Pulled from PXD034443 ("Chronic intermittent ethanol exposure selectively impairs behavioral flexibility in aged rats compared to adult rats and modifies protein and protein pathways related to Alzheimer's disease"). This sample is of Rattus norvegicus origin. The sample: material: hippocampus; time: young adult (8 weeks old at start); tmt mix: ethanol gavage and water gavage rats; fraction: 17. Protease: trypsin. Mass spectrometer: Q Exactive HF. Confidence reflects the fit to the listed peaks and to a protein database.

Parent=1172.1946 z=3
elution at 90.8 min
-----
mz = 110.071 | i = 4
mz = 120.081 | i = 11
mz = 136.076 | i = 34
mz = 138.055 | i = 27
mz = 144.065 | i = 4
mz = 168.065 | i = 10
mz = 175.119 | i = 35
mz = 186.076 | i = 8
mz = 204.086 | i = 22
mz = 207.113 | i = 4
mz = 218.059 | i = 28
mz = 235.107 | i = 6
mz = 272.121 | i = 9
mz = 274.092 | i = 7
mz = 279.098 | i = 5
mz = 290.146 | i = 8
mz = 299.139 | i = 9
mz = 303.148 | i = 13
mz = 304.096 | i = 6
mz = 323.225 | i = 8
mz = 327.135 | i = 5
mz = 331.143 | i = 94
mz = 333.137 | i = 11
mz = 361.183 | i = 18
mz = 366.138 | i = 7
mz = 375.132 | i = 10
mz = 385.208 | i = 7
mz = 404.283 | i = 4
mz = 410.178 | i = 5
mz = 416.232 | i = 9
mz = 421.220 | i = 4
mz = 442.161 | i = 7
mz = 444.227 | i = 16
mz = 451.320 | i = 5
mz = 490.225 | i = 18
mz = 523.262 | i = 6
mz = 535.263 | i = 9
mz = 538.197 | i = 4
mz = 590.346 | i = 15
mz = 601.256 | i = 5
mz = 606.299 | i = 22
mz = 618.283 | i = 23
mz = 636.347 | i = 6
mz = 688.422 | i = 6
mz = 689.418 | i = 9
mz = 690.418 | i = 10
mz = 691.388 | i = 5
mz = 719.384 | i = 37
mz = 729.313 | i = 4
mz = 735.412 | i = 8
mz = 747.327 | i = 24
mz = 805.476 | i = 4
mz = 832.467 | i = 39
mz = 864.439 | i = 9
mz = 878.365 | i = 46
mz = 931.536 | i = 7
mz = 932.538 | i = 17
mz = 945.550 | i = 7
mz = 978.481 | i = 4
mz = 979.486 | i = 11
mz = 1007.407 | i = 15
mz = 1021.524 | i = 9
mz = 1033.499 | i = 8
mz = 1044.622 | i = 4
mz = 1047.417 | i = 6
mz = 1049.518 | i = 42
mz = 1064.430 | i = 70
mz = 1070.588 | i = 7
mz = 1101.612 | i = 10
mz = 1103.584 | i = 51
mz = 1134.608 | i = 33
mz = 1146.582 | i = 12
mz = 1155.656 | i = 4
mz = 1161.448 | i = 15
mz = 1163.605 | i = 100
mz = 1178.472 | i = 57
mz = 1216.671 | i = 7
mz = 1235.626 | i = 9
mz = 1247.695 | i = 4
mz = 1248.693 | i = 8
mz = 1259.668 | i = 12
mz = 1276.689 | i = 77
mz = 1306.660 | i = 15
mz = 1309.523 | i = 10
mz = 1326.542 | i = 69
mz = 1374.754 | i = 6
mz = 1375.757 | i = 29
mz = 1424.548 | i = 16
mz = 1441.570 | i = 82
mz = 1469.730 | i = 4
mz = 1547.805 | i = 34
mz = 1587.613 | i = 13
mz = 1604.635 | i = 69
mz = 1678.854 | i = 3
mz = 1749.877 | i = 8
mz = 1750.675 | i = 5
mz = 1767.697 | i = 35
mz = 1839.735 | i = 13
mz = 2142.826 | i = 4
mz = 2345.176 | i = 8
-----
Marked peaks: y1 +R 175.119, y2 +D 290.146, y3 +A 361.183, y4 +E 490.225, y5 +Q 618.283, y6 +E 747.327, y7 +M 878.365, y8 +E 1007.407, y9 +G 1064.430, y10 +N 1178.472, b2 +C[Carbamidomethyl]G 218.059, b3 +L 331.143, b4 +L 444.227, b8 864.439, b9 +N 978.481, b10 +A 1049.518, b13 +LLV 1374.754, y5-NH3 601.256, y6-H2O 729.313, y10-NH3 1161.448, a3 303.148, a4 416.232, a10 1021.524, internal-GDM 304.096, internal-GDMA 375.132, internal-LVGD 385.208, internal-SHNA 410.178, internal-PVSH 421.220, internal-YYD 442.161, internal-PVSHN 535.263, internal-PVSHNA 606.299, immonium H 110.071, immonium F 120.081, immonium Y 136.076
Ranked matches:
* C[Carbamidomethyl]GLLPVSHNALLVGDMAYYDFNGEMEQEADR	0.99
PTMs: carbamidomethylation on C1
Calculated mass: 3513.5639 Da
Error: -0.6 ppm
Matched intensity: 38%
Bond coverage: 17 of 30
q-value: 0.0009
Protein: Beta-adducin (Add2, Q05764)
Position in protein: 241-271
Order not shown by the fragments: C1-G2, P5-H8, L11-V13, G14-F21